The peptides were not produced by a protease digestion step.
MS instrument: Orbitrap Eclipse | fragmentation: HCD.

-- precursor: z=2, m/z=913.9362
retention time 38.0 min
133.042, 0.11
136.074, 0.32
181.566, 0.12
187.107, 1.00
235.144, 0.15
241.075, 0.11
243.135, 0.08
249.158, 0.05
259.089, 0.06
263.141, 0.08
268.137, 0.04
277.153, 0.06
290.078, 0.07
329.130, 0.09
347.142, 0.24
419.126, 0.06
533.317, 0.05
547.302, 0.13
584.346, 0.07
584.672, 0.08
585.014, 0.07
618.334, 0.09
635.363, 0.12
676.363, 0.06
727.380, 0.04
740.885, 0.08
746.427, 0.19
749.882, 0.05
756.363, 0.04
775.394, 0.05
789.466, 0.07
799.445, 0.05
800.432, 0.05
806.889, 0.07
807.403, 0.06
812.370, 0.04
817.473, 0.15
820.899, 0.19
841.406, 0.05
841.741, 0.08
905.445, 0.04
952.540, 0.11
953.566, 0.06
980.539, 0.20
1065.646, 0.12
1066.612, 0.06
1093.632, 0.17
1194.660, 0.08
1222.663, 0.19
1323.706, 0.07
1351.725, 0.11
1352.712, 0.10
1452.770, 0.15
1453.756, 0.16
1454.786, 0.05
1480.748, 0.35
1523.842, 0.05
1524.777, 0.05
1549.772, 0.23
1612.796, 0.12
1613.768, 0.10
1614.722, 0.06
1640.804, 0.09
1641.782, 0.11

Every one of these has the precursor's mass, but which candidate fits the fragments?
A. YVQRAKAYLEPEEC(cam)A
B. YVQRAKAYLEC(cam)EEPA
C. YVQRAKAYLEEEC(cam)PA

Choice C (YVQRAKAYLEEEC(cam)PA).

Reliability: 0.99
Identified fragments: 187.107 -> y2, 1480.748 -> b12, 136.074 -> Imm-Y, 347.142 -> y3, 980.539 -> b8, 746.427 -> b6, 1222.663 -> b10, 820.899 -> b13^2+, 1093.632 -> b9, 1452.770 -> a12, 235.144 -> a2, 817.473 -> b7, 547.302 -> b4, 1612.796 -> a13, 1351.725 -> b11, 952.540 -> a8, 1640.804 -> b13, 618.334 -> b5, 329.130 -> y3-H2O, 243.135 -> int. LE, 740.885 -> b12^2+, 263.141 -> b2, 676.363 -> b11^2+, 419.126 -> int. EEC(cam), 799.445 -> b7-H2O, 800.432 -> b7-NH3, 905.445 -> precursor-NH3^2+, 812.370 -> b13-NH3^2+